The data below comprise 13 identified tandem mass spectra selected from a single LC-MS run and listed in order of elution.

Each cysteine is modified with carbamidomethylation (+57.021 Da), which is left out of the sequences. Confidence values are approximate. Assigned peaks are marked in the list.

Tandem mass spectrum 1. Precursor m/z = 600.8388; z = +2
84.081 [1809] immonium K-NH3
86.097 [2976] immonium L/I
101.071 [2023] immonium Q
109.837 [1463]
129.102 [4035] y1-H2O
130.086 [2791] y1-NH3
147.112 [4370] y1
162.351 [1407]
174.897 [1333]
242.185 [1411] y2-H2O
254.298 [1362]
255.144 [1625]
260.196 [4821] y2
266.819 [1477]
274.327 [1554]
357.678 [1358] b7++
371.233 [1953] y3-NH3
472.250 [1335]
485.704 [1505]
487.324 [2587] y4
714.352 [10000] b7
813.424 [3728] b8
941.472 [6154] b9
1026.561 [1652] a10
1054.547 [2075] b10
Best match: ATRGNVDVQLK
Estimated confidence: high, 90%
Chemical formula: C50H89N17O17
Neutral mass: 1199.663 Da

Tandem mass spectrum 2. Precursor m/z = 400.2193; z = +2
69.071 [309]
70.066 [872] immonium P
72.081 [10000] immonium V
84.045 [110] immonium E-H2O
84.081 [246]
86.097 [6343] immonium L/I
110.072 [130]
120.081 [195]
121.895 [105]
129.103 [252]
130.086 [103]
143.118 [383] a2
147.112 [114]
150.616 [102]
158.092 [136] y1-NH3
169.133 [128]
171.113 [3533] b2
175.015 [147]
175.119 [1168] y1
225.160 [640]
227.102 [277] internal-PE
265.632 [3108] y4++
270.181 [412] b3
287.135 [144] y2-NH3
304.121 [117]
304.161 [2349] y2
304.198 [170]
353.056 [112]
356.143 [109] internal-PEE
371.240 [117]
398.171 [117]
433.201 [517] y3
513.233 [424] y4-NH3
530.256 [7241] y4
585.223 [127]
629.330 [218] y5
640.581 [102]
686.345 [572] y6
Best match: IGVPEER
Estimated confidence: very high, 99%
Chemical formula: C34H58N10O12
Neutral mass: 798.424 Da

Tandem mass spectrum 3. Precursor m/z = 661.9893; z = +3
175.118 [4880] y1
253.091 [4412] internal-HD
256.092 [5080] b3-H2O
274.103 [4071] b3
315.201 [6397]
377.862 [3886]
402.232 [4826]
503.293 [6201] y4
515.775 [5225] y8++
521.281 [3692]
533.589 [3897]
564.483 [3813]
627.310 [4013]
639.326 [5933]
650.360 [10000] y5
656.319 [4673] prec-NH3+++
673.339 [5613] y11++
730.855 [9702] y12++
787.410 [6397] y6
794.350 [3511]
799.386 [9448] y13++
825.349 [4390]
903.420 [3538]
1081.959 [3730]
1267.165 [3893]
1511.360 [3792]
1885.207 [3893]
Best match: GTDLHDVSEKDHFTLNR
Estimated confidence: very high, 99%
Chemical formula: C84H130N26O30
Neutral mass: 1982.946 Da

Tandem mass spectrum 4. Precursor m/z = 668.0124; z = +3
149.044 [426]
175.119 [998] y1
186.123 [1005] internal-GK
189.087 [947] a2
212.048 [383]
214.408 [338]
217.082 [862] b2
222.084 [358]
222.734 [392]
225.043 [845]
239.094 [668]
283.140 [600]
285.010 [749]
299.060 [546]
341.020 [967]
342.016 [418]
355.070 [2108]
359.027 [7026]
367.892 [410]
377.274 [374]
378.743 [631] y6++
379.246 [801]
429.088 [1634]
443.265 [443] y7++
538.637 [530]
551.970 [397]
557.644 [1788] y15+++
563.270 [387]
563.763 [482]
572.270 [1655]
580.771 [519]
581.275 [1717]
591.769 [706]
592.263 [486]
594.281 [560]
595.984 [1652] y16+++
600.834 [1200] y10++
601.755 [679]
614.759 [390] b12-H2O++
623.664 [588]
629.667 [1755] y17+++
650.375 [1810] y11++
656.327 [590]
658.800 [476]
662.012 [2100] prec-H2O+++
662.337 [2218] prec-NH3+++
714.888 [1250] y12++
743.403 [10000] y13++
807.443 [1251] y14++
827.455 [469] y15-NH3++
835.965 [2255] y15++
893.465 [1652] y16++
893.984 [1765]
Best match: DTDGKGEVSVEENRVVLR
Estimated confidence: very high, 99%
Chemical formula: C82H140N26O32
Neutral mass: 2001.015 Da

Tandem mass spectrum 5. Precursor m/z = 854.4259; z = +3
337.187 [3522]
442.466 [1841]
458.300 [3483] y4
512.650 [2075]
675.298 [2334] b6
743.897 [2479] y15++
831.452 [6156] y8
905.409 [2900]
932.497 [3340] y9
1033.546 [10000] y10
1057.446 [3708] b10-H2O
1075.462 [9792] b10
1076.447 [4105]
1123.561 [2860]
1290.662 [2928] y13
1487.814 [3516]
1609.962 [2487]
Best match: HGYAVM[Oxidation]QNGTPVGTVTTGTQSPTLK
Estimated confidence: high, 90%
Chemical formula: C109H177N31O38S
Neutral mass: 2560.256 Da

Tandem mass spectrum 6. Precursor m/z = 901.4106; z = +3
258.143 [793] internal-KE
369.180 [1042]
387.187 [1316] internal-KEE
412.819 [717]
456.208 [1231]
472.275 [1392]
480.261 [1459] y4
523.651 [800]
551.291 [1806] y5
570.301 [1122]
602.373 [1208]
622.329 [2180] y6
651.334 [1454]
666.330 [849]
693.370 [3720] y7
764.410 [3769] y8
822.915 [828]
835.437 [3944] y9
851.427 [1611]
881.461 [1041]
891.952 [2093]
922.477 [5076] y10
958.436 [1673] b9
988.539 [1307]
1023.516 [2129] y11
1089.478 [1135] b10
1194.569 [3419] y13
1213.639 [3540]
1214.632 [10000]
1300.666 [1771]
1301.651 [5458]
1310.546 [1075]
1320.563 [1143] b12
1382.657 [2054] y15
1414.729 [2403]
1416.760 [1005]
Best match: AKEEGNDTIMCASTGNTSAAAAAYAAR
Estimated confidence: high, 90%
Chemical formula: C108H176N34O43S2
Neutral mass: 2701.210 Da

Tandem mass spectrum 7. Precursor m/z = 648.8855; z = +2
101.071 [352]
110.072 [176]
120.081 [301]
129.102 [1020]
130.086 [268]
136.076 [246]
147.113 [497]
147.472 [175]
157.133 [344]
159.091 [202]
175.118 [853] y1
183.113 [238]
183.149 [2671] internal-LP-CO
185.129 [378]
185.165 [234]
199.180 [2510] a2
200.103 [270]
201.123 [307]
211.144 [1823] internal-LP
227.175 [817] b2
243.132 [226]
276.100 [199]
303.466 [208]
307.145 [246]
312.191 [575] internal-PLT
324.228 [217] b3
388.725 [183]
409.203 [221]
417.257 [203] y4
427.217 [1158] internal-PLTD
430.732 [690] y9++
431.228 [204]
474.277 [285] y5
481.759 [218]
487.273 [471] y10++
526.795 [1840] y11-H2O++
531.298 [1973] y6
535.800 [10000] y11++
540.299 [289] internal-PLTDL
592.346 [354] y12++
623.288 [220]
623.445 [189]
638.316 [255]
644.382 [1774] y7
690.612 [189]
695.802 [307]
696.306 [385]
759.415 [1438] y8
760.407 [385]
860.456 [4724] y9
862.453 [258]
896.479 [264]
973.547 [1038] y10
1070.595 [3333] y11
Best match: LLPLTDLGGGGKR
Estimated confidence: very high, 99%
Chemical formula: C57H101N17O17
Neutral mass: 1295.756 Da

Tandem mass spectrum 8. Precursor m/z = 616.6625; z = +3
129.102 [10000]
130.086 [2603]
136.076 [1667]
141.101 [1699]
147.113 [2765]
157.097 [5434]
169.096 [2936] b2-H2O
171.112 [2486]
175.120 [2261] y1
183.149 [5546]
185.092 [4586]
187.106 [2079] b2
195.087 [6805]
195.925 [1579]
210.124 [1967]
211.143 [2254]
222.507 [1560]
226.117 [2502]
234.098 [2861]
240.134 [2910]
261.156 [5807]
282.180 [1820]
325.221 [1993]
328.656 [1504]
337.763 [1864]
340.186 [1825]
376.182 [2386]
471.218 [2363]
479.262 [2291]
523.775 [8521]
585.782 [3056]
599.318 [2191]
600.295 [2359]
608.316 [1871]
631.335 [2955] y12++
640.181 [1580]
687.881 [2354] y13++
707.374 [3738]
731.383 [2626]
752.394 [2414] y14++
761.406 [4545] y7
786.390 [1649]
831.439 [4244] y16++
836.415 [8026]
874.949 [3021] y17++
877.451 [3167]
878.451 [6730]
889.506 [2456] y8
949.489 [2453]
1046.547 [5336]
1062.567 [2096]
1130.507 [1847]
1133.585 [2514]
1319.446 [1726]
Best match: VSSAELSDAVKVDSATIR
Estimated confidence: high, 90%
Chemical formula: C77H134N22O30
Neutral mass: 1846.966 Da

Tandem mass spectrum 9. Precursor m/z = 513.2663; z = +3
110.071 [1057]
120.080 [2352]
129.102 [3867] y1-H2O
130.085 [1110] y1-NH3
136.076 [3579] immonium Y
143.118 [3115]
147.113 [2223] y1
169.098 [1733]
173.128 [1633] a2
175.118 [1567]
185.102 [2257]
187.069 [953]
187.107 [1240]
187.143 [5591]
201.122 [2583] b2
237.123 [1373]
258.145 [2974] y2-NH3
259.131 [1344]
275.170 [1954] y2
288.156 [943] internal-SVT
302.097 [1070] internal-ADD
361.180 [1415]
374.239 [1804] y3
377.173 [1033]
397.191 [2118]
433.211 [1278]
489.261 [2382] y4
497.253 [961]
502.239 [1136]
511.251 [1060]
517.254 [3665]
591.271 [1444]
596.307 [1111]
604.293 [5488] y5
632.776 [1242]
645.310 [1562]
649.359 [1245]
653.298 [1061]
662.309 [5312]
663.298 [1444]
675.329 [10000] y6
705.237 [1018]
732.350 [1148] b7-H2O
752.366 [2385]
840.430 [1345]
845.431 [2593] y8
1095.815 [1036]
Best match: ISVTYEGLADDVQK
Estimated confidence: high, 90%
Chemical formula: C67H108N16O25
Neutral mass: 1536.777 Da

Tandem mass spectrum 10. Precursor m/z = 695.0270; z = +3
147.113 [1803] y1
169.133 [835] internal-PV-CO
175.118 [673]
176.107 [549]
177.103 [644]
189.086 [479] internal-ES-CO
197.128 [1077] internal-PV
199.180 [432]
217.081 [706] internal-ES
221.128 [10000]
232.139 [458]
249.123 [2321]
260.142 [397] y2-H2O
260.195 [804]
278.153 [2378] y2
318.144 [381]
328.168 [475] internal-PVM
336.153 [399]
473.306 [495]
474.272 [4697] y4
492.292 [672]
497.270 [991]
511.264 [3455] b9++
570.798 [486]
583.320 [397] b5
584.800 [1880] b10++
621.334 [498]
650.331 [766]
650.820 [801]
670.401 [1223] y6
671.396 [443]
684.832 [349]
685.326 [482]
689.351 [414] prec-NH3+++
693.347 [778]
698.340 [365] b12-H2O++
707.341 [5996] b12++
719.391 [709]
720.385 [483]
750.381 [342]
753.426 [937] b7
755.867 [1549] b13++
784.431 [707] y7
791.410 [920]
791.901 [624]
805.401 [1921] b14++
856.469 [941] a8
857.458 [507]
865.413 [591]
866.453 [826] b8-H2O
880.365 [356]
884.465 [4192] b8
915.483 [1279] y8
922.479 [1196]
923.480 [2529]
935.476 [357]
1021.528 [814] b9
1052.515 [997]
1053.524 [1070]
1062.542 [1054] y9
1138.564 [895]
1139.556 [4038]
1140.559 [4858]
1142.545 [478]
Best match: RPESIIGMHFMNPVPVMK
Estimated confidence: very high, 99%
Chemical formula: C93H151N25O23S3
Neutral mass: 2082.059 Da

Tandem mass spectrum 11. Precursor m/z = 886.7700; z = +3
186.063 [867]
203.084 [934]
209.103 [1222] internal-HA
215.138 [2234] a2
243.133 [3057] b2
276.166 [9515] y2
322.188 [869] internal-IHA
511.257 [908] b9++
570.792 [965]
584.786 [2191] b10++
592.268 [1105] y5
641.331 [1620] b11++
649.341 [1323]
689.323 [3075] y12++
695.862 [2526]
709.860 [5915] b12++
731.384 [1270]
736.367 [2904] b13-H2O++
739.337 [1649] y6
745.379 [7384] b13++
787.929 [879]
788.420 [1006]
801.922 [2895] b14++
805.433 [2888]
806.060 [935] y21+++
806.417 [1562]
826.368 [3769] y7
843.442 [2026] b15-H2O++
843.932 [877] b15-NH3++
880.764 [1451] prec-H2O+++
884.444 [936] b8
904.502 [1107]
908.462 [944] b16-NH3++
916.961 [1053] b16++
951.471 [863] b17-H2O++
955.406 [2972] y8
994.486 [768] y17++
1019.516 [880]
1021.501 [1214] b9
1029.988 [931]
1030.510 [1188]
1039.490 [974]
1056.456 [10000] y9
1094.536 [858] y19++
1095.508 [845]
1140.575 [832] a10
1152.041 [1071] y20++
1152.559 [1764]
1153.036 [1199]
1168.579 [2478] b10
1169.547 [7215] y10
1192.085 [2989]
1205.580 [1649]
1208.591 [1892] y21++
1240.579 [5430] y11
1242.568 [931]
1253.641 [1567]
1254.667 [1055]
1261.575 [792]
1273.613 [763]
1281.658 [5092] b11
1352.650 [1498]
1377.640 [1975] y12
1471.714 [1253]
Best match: IELDEAGRHFIHAITESFSNDTR
Estimated confidence: very high, 99%
Chemical formula: C115H176N34O39
Neutral mass: 2657.288 Da

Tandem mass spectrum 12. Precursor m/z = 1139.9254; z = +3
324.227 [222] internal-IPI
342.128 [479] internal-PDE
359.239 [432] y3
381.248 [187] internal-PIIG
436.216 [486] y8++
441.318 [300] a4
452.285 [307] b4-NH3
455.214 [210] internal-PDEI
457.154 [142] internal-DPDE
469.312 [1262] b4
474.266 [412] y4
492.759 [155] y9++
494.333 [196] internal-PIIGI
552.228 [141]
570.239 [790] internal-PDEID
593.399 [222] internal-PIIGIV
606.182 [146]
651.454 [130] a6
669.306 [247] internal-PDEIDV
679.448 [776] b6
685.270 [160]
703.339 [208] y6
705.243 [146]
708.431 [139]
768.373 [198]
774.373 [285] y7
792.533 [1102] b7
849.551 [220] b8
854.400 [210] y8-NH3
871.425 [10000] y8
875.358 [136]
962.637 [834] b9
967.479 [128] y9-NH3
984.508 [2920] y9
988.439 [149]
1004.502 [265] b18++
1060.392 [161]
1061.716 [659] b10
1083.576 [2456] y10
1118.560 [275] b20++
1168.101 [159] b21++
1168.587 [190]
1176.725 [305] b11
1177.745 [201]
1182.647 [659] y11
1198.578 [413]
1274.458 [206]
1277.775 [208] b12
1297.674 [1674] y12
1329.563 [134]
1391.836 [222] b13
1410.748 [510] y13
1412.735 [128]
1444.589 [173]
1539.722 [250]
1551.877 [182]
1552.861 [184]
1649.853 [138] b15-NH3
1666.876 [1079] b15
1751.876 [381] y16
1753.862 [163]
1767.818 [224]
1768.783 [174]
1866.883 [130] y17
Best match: KLNIPIIGIVDTNCDPDEIDVVIPANDDAIR
Estimated confidence: very high, 99%
Chemical formula: C148H245N39O51S
Neutral mass: 3416.754 Da

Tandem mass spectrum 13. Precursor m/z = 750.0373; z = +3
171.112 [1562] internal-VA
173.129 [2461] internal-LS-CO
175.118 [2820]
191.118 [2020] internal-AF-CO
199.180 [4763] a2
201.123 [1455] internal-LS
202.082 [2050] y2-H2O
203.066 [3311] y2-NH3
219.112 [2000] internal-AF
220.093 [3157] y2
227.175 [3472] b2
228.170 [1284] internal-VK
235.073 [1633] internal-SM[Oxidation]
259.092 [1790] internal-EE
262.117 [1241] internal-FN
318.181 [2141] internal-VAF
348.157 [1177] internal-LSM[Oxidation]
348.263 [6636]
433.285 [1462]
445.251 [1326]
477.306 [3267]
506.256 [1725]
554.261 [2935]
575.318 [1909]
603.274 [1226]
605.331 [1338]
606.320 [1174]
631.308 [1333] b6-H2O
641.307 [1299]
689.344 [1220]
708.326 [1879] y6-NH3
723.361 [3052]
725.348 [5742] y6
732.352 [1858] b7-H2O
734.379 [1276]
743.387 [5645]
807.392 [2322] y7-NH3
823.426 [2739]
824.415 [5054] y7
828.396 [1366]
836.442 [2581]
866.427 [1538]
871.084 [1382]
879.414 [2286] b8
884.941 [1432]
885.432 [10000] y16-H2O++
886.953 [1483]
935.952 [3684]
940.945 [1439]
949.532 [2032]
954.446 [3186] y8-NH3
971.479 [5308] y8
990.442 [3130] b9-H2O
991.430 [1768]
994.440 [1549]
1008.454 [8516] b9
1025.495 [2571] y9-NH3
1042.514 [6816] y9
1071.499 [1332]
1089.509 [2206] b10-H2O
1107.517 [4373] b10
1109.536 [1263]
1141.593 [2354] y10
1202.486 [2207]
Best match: ILSM[Oxidation]STTEEVVAFVKETFNS
Estimated confidence: high, 90%
Chemical formula: C99H158N22O35S
Neutral mass: 2247.090 Da
Probable second peptide in the scan: QQAEIAMDEADVIIFMVNGR, 3+, precursor 750.70. Ions: 175.12 is y1, 445.25 is y4, 723.36 is y6, 836.44 is y7, 949.53 is y8

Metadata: Species sampled: Bacillus atrophaeus ATCC 9372. Sample conditions: strain: ATCC 9372; material: spores; extract: SDS-PAGE single band, trypsin digest. The proteins had been digested by trypsin. The mass spectrometer used for acquisition was Q Exactive HF.